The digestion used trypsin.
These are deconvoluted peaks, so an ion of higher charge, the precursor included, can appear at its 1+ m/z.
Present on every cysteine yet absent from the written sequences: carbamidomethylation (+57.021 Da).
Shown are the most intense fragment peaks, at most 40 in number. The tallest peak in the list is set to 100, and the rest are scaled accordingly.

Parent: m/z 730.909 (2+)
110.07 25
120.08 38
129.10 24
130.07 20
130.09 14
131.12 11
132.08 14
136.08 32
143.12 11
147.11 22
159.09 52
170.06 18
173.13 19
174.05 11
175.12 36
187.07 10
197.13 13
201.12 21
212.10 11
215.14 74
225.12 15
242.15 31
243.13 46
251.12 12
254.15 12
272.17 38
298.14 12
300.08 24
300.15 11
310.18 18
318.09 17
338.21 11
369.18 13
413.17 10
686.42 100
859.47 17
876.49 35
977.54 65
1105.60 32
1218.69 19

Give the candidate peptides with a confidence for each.
EILQTW(kyn)PLTTVR
Match confidence: probable, 90%
Next best: none close

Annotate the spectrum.
686.42 y6
215.14 a2
977.54 y8
159.09 imm W
243.13 b2
175.12 y1
876.49 y7
1105.60 y9
242.15 int(LQ)
201.12 int(TV)
173.13 int(TV-28)
1218.69 y10
859.47 y7-17
225.12 b2-18
338.21 b3-18

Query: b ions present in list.
b2.

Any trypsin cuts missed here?
No site was missed.